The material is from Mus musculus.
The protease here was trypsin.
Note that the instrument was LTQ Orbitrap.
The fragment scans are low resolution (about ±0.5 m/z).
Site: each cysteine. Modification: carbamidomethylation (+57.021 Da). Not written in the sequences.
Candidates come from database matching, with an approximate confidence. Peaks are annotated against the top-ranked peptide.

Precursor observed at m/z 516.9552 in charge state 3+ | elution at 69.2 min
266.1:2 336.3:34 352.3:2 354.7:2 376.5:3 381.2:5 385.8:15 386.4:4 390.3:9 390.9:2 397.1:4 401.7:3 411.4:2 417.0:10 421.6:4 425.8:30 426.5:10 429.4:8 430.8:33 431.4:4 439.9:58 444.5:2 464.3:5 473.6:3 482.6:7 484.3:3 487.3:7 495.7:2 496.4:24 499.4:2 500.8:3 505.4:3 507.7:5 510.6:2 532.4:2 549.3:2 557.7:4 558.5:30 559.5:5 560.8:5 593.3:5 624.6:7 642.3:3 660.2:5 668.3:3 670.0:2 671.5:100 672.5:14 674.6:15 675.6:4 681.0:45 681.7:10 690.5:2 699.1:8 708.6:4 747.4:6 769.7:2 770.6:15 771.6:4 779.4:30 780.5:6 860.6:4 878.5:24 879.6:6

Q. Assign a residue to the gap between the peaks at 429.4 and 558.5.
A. The distance between the peaks is 129.1, which fits the residue mass of glutamate (E), 129.0.

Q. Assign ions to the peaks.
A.
y5++ 336.3
y6++ 385.8
b7++ 390.3
y10+++ 417.0
y3 429.4
b8-H2O++ 430.8
b8++ 439.9
b4 464.3
b9++ 496.4
y4 558.5
y4 M+1 559.5
y5 671.5
y5 M+1 672.5
y11++ 681.0
b12++ 699.1
y6 770.6
y6 M+1 771.6
b7 779.4
b7 M+1 780.5
b8-H2O 860.6
b8 878.5
b8 M+1 879.6

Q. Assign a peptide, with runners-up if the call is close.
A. GMLR(+6)EDAVLEYLK(+6) [very high, 99%]

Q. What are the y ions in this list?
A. y3, y4, y5, y6, y10 and y11.

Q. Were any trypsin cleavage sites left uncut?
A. The peptide contains none.